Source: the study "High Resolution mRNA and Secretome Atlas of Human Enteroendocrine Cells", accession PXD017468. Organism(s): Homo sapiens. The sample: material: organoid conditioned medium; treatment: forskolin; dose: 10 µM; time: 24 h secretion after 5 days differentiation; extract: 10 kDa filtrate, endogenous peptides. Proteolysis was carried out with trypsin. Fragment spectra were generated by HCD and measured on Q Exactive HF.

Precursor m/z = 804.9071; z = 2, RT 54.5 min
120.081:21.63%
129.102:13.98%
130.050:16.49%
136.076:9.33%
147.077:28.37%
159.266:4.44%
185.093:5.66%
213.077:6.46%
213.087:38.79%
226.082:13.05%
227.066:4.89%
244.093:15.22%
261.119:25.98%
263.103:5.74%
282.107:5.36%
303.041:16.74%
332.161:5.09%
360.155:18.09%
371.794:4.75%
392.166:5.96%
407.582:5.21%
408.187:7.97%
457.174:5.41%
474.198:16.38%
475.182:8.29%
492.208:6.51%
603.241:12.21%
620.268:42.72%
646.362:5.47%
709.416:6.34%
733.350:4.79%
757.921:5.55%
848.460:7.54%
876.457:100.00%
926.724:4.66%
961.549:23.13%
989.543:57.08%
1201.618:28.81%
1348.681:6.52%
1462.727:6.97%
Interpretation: TGRFLATEIPDFNQ
Assignment confidence: 0.90
PTMs: none | Error: +3.3 ppm | Explained intensity: 79% | Bonds covered: 6 of 13 | Protein match: Villin-1 (VIL1, P09327) | Location: 628-641 | Organism: Homo sapiens | Precursor neutral mass: 1607.800 Da | Specificity: one end was not made by the enzyme | Order not shown by the fragments: T1-A6, T7-E8, P10-D11
Assignments: 147.077 y1; 261.119 y2; 408.187 y3; 620.268 y5; 733.350 y6; 646.362 b6; 876.457 b8; 989.543 b9; 1201.618 b11; 1348.681 b12; 1462.727 b13; 130.050 y1-17; 244.093 y2-17; 603.241 y5-17; 848.460 a8; 961.549 a9; 185.093 int. PD-28; 213.087 int. PD; 263.103 int. DF; 360.155 int. PDF; 474.198 int. PDFN; 120.081 imm. F